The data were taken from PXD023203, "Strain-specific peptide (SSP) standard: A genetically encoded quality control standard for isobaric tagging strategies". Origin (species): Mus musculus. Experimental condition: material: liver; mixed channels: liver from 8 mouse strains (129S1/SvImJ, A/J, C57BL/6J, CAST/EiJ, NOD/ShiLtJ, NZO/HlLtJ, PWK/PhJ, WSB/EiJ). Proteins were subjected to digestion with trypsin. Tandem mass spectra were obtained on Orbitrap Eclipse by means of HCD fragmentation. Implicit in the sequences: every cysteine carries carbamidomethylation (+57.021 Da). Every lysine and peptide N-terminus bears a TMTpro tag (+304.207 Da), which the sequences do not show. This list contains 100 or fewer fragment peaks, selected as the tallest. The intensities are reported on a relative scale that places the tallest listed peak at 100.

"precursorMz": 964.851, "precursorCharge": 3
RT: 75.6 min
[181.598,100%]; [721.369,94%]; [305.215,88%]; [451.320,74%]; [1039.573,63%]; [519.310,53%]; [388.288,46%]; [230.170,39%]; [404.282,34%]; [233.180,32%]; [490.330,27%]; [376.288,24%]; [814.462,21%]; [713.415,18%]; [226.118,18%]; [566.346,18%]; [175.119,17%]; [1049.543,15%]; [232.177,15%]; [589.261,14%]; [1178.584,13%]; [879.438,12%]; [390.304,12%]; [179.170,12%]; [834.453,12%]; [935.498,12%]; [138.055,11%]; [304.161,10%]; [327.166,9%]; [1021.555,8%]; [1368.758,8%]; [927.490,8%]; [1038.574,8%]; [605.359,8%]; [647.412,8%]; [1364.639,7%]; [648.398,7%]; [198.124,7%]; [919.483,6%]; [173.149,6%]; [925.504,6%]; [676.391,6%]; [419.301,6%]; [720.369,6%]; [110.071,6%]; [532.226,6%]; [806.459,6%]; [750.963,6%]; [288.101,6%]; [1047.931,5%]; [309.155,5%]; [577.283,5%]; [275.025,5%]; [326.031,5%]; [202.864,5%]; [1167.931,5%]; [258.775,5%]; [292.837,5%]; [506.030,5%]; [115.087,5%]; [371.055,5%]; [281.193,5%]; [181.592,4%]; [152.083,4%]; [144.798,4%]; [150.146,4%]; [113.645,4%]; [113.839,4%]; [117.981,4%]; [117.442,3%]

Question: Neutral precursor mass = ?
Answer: A neutral mass of 2891.531 Da follows from (m/z − 1.00728) × 3.

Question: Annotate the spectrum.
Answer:
- y1, 451.320
- y2, 566.346
- y3, 713.415
- y4, 814.462
- y6, 1039.573
- b1, 404.282
- b2, 519.310
- b4, 721.369
- b5, 834.453
- b6, 935.498
- b7, 1049.543
- b8, 1178.584
- b10, 1364.639
- b12 2+, 927.490
- y6-H2O, 1021.555
- a1, 376.288
- a5, 806.459
- int PQ-CO, 198.124
- int PQ, 226.118
- int PQT-H2O, 309.155
- int PQT, 327.166
- int GK, 490.330
- int PQTFD, 589.261
- int DGK, 605.359
- int ADGK, 676.391
- tag ion, 305.215

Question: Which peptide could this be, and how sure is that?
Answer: VDSDITNEADGKPQTFDK
Probability correct: 0.99
Other candidates: none in contention

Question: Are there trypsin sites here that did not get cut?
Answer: None present.

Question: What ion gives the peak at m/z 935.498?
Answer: m/z 935.498: b6, the first 6 residues (VDSDIT), charge 1+.